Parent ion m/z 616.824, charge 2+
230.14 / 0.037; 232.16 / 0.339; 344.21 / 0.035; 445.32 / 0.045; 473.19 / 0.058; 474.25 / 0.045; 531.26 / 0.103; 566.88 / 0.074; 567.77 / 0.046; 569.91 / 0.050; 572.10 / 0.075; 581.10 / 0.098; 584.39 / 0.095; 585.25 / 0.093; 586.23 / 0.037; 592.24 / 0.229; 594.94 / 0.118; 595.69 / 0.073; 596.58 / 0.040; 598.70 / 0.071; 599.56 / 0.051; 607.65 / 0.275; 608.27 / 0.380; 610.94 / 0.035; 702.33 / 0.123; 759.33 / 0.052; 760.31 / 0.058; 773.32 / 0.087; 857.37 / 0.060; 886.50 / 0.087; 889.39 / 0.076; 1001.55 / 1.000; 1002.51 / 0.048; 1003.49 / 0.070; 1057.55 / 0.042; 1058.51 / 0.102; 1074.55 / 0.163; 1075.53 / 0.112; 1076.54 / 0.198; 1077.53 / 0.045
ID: [+229.1629]-NTQEAIN[+0.9840]GR
Certainty: firm
Mods: a TMT 6/10/11-plex tag on the N-terminus and deamidation on N7 | Calculated monoisotopic mass: 1231.6360 Da | Explained intensity: 49% | Cleavages seen: 6 of 8 | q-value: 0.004 | Protein's organism: Rattus norvegicus | Observed mass: 1231.633 Da | Residues the ladder does not order: T2-E4
What each peak is:
ion	m/z
y_2	232.16
y_5	531.26
y_8	889.39
b_1	344.21
b_4	702.33
b_5	773.32
b_6	886.50
b_7	1001.55
b_8	1058.51
precursor-18^2	608.27
b_7 isotope	1002.51

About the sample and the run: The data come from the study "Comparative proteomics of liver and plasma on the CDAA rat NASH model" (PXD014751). The origin of the sample is Rattus norvegicus. Recorded for this sample: strain: Han Wistar (RjHan:WI); time: 12 weeks on diet; diet: CDAA and CSAA animals mixed in one TMT plex. Digestion protease: trypsin. Instrument: Orbitrap Fusion Lumos, CID. Low-resolution MS/MS; allow 0.5 m/z on fragment masses.